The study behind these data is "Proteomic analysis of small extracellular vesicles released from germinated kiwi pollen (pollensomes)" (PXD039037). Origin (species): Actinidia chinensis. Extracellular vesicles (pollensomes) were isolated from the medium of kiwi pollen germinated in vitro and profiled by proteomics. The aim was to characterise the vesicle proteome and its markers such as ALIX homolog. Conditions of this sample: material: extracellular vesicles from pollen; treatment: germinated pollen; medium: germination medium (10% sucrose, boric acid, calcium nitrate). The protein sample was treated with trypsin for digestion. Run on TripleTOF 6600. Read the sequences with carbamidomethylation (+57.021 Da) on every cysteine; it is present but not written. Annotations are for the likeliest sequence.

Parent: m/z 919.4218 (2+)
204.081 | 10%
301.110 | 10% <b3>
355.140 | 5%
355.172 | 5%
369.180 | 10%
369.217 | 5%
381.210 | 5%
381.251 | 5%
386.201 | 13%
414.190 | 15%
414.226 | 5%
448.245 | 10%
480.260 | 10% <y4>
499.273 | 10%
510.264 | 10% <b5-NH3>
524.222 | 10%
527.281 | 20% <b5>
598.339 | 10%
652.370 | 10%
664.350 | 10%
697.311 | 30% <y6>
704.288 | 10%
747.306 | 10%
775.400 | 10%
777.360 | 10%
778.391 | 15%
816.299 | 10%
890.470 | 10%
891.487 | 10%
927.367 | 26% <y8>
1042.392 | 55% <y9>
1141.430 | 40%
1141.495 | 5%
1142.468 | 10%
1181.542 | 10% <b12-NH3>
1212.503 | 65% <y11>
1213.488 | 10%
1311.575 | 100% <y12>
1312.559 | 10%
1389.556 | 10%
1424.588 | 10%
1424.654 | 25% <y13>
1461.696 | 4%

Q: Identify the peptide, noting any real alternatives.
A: GENLIVAVDDDGCFTGR (prob. 0.99)

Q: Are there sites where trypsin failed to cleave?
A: No missed cleavages.

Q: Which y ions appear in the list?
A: y4, y6, y8, y9, y11, y12 and y13.

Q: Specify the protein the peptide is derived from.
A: isoleucine--tRNA ligase (CEY00_Acc08963, A0A2R6R952), residues 378 to 394; number of other genes with the same peptide: 1.

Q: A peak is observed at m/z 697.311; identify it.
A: m/z 697.311 is assigned as y6, that is, the last 6 residues (GCFTGR), charge 1+.